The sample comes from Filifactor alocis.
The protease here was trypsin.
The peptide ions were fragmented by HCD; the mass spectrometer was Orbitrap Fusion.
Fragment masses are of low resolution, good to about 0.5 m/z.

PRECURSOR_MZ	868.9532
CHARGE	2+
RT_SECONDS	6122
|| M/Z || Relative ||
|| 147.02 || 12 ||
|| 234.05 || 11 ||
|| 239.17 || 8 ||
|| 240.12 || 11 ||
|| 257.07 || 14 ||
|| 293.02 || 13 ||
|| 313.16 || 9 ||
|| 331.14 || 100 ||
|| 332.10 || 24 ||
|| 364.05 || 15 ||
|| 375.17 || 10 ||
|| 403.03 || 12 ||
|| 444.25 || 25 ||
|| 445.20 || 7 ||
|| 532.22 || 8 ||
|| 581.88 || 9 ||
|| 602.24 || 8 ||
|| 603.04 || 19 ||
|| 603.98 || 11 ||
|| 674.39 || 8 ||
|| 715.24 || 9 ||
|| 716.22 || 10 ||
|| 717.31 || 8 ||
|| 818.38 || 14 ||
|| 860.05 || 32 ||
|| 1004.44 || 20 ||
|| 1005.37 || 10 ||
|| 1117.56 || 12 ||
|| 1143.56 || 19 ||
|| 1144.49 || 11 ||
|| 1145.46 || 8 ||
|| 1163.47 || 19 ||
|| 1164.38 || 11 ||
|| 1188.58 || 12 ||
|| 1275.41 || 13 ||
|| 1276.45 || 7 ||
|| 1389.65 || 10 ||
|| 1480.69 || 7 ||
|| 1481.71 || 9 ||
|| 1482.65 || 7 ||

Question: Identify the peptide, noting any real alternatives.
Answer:
1) QQYEALWNFLIPSK [99%]

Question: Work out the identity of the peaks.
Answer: 147.02: y1 | 234.05: y2 | 239.17: b2-H2O | 240.12: b2-NH3 | 257.07: b2 | 313.16: y3-H2O | 331.14: y3 | 403.03: b3-NH3 | 444.25: y4 | 445.20: y4 M+1 | 532.22: b4-NH3 | 602.24: b5-H2O | 603.04: b5-NH3 | 715.24: b6-H2O | 716.22: b6-NH3 | 818.38: y7 | 860.05: parent-H2O²⁺ | 1004.44: y8 | 1005.37: y8 M+1 | 1117.56: y9 | 1163.47: b9-NH3 | 1164.38: b9-NH3 M+1 | 1188.58: y10 | 1389.65: b11-NH3 | 1480.69: y12

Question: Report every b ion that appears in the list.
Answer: b2.

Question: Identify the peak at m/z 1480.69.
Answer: The m/z 1480.69 peak is y12, meaning the last 12 residues (YEALWNFLIPSK), charge 1+.